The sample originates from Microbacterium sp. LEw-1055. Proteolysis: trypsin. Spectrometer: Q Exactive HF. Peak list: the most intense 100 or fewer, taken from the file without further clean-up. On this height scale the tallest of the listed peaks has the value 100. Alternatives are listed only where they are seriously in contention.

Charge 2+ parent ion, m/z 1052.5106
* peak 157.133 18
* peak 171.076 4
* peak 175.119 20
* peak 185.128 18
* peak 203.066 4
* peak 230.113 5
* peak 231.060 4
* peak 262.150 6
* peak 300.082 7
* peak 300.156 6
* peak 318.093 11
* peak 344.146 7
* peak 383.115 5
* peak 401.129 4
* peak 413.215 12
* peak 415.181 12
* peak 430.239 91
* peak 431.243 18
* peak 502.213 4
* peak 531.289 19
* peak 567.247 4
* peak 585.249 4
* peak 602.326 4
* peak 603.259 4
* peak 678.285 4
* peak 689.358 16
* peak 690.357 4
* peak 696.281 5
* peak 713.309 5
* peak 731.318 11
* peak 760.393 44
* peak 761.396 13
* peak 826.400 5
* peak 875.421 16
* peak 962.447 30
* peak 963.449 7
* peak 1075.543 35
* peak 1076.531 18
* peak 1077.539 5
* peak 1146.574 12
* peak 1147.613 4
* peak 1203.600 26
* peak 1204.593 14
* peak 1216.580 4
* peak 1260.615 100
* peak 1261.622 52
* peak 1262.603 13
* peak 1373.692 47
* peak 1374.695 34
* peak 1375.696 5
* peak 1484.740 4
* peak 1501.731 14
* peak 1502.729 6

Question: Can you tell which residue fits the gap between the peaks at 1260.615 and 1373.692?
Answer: The match is leucine or isoleucine (L/I): gap 113.077, residue mass 113.084.

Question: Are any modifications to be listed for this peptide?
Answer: The answer is no.

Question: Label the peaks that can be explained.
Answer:
y1 +R	175.119
y2 +S	262.150
y4 +PA	430.239
y5 +T	531.289
y6 +A	602.326
y7 +S	689.358
y8 +A	760.393
y9 +D	875.421
y10 +S	962.447
y11 +L	1075.543
y12 +A	1146.574
y13 +G	1203.600
y14 +G	1260.615
y15 +L	1373.692
b2 +AL	185.128
b3 +D	300.156
b4 +D	415.181
b5 +S	502.213
b6 +T	603.259
b7 +Q	731.318
y4-NH3	413.215
y16-NH3	1484.740
b6-H2O	585.249
b7-H2O	713.309
b8-H2O	826.400
a2	157.133
int(DS)	203.066
int(TQ)	230.113
int(DD)	231.060
int(DDS-H2O)	300.082
int(DDS)	318.093
int(LDD)	344.146
y4 M+1	431.243
y7 M+1	690.357
y8 M+1	761.396
y10 M+1	963.449
y13 M+1	1204.593
y14 M+1	1261.622
y15 M+1	1374.695
y15 M+2	1375.696

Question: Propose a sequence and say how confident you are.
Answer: ALDDSTQLGGALSDASATPASR
Confidence: almost certain

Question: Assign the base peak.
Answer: Peak m/z 1260.615 -> y14: the last 14 residues (GGALSDASATPASR), charge 1+.

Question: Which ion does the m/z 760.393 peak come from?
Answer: m/z: 760.393 | Ion: y8 | Description: the last 8 residues (ASATPASR), charge 1+